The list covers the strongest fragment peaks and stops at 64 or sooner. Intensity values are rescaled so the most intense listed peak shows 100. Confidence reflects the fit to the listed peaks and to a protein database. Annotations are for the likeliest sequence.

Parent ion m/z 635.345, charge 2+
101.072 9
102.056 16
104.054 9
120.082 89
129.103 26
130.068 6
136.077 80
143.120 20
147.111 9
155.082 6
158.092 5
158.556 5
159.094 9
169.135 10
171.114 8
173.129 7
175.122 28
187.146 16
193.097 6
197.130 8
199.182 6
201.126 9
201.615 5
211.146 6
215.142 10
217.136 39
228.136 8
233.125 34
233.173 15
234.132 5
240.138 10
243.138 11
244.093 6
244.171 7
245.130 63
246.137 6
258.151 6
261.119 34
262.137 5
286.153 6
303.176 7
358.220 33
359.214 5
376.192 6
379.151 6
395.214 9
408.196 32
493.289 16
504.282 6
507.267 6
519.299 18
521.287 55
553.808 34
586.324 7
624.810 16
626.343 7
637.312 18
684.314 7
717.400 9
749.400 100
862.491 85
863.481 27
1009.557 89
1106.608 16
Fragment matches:
  175.12 y1 +R
  303.18 y2 +Q
  521.29 y4 +AF
  862.49 y7 +ILD
  1009.56 y8 +F
  1106.61 y9 +P
  553.81 y9^2
  261.12 b2 +YP
  408.20 b3 +F
  749.40 b6 +ILD
  158.09 y1-17
  286.15 y2-17
  233.13 a2
  626.34 p-18^2
  217.14 int. PF-28
  245.13 int. PF
  101.07 Q immonium
  120.08 F immonium
  136.08 Y immonium
Candidates, best first: {"YPFILDAFQR": 0.99}
Mods: none | Share of listed intensity explained: 64% | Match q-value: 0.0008 | Species: Homo sapiens

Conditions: Species: Homo sapiens. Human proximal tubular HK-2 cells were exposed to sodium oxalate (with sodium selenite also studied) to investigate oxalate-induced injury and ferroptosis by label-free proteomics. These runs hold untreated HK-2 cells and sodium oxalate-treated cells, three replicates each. Sample conditions: strain: HK-2; material: cells. The peptides result from digestion with trypsin. Tandem mass spectra were obtained on Q Exactive by means of HCD fragmentation.